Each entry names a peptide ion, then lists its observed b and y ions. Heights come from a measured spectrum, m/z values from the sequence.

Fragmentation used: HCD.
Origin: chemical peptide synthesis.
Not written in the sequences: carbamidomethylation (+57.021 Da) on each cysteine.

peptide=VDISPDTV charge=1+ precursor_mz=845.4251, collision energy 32
    215.103,11% "b2"
    219.134,23% "y2"
    328.187,14% "b3"
    334.161,8% "y3"
    415.219,21% "b4"
    431.214,100% "y4"
    512.271,2% "b5"
    518.246,24% "y5"
    728.346,2% "b7"

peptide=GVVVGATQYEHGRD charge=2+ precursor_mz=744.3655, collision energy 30
    157.097,16% "b2"
    256.166,100% "b3"
    347.167,21% "y3"
    355.234,11% "b4"
    412.255,4% "b5"
    483.293,7% "b6"
    484.226,21% "y4"
    503.223,7% "y8^2+"
    538.741,9% "y9^2+"
    567.252,40% "y10^2+"
    613.269,16% "y5"
    616.786,61% "y11^2+"
    666.321,41% "y12^2+"
    776.332,23% "y6"
    875.462,5% "b9"
    904.391,22% "y7"
    1005.438,35% "y8"
    1076.476,21% "y9"
    1133.497,97% "y10"
    1141.564,4% "b11"
    1232.565,42% "y11"
    1331.634,8% "y12"

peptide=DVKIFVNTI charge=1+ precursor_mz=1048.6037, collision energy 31
    215.103,3% "b2"
    343.198,34% "b3"
    347.193,7% "y3"
    456.282,100% "b4"
    593.329,3% "y5"
    603.350,62% "b5"
    702.419,42% "b6"
    816.461,9% "b7"
    834.508,15% "y7"
    917.509,8% "b8"
    933.577,6% "y8"

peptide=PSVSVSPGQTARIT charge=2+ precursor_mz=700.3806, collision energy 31
    120.066,17% "y1"
    185.092,37% "b2"
    284.160,27% "b3"
    371.193,30% "b4"
    389.251,2% "y3"
    460.288,3% "y4"
    465.754,3% "y9^2+"
    470.261,8% "b5"
    557.293,12% "b6"
    561.336,7% "y5"
    584.309,7% "b12^2+"
    640.852,6% "b13^2+"
    689.394,2% "y6"
    746.416,4% "y7"
    843.468,91% "y8"
    930.500,100% "y9"
    1029.569,24% "y10"
    1116.601,51% "y11"
    1215.669,14% "y12"
    1302.701,11% "y13"

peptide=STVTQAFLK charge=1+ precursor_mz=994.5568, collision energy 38
    147.113,96% "y1"
    189.087,100% "b2"
    260.197,87% "y2"
    288.155,47% "b3"
    389.203,94% "b4"
    407.265,74% "y3"
    478.302,72% "y4"
    517.262,30% "b5"
    588.299,57% "b6"
    606.361,11% "y5"
    707.409,23% "y6"
    735.367,4% "b7"

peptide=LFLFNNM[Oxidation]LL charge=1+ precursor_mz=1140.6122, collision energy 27
    261.160,39% "b2"
    374.244,38% "b3"
    392.221,19% "y3"
    506.264,37% "y4"
    521.312,12% "b4"
    620.307,49% "y5"
    635.355,18% "b5"
    749.398,49% "b6"
    767.376,52% "y6"
    880.460,69% "y7"
    896.433,86% "b7"
    1009.518,100% "b8"

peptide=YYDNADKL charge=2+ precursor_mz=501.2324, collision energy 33
    132.102,8% "y1"
    260.197,47% "y2"
    327.134,17% "b2"
    375.224,29% "y3"
    442.161,8% "b3"
    446.261,17% "y4"
    556.204,2% "b4"
    560.304,33% "y5"
    627.241,3% "b5"
    675.331,100% "y6"
    742.268,2% "b6"
    838.394,59% "y7"

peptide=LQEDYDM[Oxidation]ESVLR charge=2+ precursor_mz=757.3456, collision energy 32
    175.119,26% "y1"
    242.150,100% "b2"
    288.203,22% "y2"
    371.193,14% "b3"
    375.694,1% "y6^2+"
    387.271,11% "y3"
    433.208,1% "y7^2+"
    474.303,32% "y4"
    486.219,8% "b4"
    514.740,3% "y8^2+"
    603.346,22% "y5"
    649.283,1% "b5"
    700.804,2% "y11^2+"
    750.381,29% "y6"
    865.408,38% "y7"
    1028.472,32% "y8"
    1143.499,37% "y9"
    1272.541,72% "y10"
    1400.600,2% "y11"

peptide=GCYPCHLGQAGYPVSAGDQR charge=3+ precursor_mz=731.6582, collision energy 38
    175.119,17% "y1"
    218.059,25% "b2"
    303.178,100% "y2"
    381.123,2% "b3"
    415.212,7% "y8^2+"
    475.226,10% "y4"
    546.263,13% "y5"
    633.295,72% "y6"
    732.363,39% "y7"
    775.265,3% "b6"
    829.416,96% "y8"
    888.349,7% "b7"
    945.371,5% "b8"
    992.480,3% "y9"
    1049.501,10% "y10"
    1073.429,5% "b9"
    1120.538,5% "y11"
    1201.488,10% "b11"
    1305.618,6% "y13"
    1364.551,2% "b12"

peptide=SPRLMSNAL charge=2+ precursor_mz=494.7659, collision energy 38
    132.102,61% "y1"
    185.092,3% "b2"
    203.139,20% "y2"
    227.642,2% "b4^2+"
    293.163,6% "b5^2+"
    341.193,24% "b3"
    429.219,4% "b8^2+"
    454.277,21% "b4"
    585.318,38% "b5"
    672.350,30% "b6"
    786.393,100% "b7"
    857.430,12% "b8"

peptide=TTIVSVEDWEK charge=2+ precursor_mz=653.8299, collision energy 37
    147.113,24% "y1"
    203.103,100% "b2"
    276.155,34% "y2"
    316.187,20% "b3"
    462.235,80% "y3"
    577.262,50% "y4"
    706.304,39% "y5"
    805.373,20% "y6"
    892.405,82% "y7"
    991.473,49% "y8"
    1104.557,14% "y9"

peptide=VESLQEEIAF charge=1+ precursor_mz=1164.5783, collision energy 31
    229.118,100% "b2"
    316.150,95% "b3"
    429.234,34% "b4"
    557.293,57% "b5"
    686.336,70% "b6"
    815.378,92% "b7"
    928.462,23% "b8"